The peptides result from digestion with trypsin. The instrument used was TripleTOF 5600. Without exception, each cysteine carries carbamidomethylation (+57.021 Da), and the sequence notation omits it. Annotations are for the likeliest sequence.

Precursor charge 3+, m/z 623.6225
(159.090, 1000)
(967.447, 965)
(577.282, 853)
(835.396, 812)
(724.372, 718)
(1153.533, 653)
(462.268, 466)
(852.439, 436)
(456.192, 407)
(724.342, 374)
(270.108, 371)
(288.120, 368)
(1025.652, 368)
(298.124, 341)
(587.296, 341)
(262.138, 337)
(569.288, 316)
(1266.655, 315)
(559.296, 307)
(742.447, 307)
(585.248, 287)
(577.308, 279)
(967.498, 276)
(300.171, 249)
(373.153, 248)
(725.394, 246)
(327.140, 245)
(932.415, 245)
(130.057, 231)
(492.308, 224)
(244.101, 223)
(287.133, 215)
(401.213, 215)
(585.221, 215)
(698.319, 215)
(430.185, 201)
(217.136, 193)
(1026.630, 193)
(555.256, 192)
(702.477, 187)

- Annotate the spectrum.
  * 159.09 = immonium W
* 967.45 = y(8)
* 577.28 = y(5)
* 835.40 = y(7)-NH3
* 1153.53 = y(9)
* 456.19 = b(4)-H2O
* 724.34 = y(6)
* 270.11 = internal-GTE-H2O
* 288.12 = internal-GTE
* 298.12 = b(2)-H2O
* 262.14 = y(2)
* 300.17 = internal-LW
* 373.15 = b(3)
* 585.22 = b(5)-H2O
* 698.32 = y(11)(2+)

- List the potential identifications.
  [Acetyl]-SWGTELWDQFDSLDK [0.99]